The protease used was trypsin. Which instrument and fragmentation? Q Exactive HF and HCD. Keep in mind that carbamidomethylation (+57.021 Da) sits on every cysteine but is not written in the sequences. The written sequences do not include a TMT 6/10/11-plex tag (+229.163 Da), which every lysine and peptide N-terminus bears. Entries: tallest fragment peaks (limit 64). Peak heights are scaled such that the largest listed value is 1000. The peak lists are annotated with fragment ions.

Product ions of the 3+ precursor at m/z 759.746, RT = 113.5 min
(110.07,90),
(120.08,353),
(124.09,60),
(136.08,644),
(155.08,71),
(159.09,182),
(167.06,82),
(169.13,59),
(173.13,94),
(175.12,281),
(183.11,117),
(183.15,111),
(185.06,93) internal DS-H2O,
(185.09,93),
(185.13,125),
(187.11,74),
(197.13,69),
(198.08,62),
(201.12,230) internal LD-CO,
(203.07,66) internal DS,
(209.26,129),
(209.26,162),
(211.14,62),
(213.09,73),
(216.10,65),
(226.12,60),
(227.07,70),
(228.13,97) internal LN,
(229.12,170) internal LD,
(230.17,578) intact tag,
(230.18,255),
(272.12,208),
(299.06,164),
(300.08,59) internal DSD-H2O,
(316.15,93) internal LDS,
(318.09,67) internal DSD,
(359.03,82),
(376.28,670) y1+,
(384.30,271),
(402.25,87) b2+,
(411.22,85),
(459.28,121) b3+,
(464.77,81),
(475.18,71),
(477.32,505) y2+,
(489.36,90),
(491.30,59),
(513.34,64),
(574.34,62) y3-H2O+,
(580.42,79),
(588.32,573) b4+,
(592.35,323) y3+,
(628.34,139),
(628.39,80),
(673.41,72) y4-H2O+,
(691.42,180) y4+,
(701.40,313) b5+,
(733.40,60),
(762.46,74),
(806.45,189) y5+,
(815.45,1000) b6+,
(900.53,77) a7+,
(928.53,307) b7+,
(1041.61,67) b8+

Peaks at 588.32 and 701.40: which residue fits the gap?
Here the gap is 113.08, a match for leucine or isoleucine (L/I) with its residue mass of 113.08.

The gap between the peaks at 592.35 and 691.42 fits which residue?
Peak-to-peak difference 99.07; matches valine (V), residue mass 99.07.

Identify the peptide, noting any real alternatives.
TAGELNLLDSDLDVDTK
Chance of being right: 0.99

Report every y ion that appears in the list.
y1, y2, y3, y4 and y5.

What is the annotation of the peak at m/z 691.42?
The signal at m/z 691.42 corresponds to y4+, namely the last 4 residues (VDTK), charge 1+.

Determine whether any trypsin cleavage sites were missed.
Zero missed sites.

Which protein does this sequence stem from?
Synaptojanin-2 (SYNJ2, O15056), residues 816 to 832.